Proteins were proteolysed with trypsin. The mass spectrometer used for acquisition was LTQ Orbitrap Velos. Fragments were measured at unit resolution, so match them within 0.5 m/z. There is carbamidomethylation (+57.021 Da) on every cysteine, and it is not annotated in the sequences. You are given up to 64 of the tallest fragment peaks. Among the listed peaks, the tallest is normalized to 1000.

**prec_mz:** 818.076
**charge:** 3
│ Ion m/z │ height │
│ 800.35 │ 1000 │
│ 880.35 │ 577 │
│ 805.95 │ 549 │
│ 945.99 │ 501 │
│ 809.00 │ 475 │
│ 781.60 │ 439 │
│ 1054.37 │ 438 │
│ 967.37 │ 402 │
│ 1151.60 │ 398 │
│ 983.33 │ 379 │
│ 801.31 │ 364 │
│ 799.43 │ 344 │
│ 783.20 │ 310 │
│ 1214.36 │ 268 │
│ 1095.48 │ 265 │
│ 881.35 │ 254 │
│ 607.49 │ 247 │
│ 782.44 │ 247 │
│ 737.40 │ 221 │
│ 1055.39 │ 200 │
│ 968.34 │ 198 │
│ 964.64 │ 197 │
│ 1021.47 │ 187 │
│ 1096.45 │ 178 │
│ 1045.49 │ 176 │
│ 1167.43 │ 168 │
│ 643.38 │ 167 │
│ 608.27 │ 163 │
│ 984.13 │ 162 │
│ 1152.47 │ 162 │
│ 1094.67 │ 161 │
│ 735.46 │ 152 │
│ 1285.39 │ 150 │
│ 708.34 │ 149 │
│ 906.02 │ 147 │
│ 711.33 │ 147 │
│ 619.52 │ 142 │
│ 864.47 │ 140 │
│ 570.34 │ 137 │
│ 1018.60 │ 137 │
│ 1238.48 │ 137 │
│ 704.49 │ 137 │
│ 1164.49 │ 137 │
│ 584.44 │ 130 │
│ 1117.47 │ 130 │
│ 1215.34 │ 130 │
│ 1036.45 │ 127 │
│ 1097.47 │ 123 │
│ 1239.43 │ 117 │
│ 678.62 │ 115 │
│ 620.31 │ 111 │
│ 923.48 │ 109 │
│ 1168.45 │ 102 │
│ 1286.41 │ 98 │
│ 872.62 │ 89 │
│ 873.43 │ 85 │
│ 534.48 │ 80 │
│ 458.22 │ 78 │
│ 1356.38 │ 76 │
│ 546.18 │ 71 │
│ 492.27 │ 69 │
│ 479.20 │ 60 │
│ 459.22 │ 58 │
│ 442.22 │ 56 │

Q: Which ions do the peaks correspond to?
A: 708.34 y6 | 880.35 y8 | 967.37 y9 | 1054.37 y10 | 1214.36 y11 | 1285.39 y12 | 643.38 y12^2 | 1356.38 y13 | 678.62 y13^2 | 735.46 y14^2 | 809.00 y15^2 | 737.40 b7 | 983.33 b9 | 1167.43 b11 | 584.44 b11^2 | 1238.48 b12 | 923.48 b18^2 | 1045.49 b20^2 | 1151.60 b22^2 | 1036.45 b20-H2O^2 or y10-H2O | 881.35 y8 13C | 968.34 y9 13C | 984.13 b9 13C | 1055.39 y10 13C | 1168.45 b11 13C | 1215.34 y11 13C | 1239.43 b12 13C | 1286.41 y12 13C

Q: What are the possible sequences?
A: VK[+4.0251]FDDGAVFLAACSSGDTDEVLK[+4.0251] - very strong

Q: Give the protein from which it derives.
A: Protein phosphatase 1 regulatory subunit 12A (PPP1R12A, O14974), residues 36 to 58.

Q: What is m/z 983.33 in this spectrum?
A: m/z 983.33: b9, the first 9 residues (VKFDDGAVF), charge 1+.